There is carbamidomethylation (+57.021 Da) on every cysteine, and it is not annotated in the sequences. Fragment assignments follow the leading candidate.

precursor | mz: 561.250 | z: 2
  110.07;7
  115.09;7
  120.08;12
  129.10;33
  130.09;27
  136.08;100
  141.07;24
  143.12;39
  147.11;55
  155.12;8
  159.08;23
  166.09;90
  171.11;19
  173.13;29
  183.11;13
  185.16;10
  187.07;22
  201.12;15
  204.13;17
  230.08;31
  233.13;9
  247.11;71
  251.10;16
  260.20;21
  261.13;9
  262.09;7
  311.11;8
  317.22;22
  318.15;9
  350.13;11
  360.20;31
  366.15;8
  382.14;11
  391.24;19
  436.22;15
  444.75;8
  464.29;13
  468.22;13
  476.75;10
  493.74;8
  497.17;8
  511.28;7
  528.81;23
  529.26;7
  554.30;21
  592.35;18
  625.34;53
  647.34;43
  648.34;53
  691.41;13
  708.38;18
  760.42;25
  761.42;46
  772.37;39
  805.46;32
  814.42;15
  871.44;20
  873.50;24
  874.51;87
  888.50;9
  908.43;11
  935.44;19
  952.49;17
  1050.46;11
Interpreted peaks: 147.11 = y1 | 260.20 = y2 | 391.24 = y3 | 554.30 = y4 | 625.34 = y5 | 772.37 = y6 | 935.44 = y7 | 468.22 = y7^2 | 1050.46 = y8 | 187.07 = b2 | 350.13 = b3 | 497.17 = b4 | 129.10 = y1-H2O | 130.09 = y1-NH3 | 708.38 = y6-CH4SO | 871.44 = y7-CH4SO | 436.22 = y7-CH4SO^2 | 159.08 = a2 | 529.26 = precursor-CH4SO^2 | 366.15 = internal AYM | 382.14 = internal YM(ox)A | 136.08 = Imm-Y
Putative peptide: ADYM(ox)AYMLK - 0.90
Chemical formula: C50H76N10O15S2
Theoretical neutral mass: 1120.4933 Da
Matched intensity: 36%
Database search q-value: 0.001
Neutral mass: 1120.485 Da

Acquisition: The protease here was trypsin. MS2 spectra: HCD, acquired on Orbitrap Exploris 480.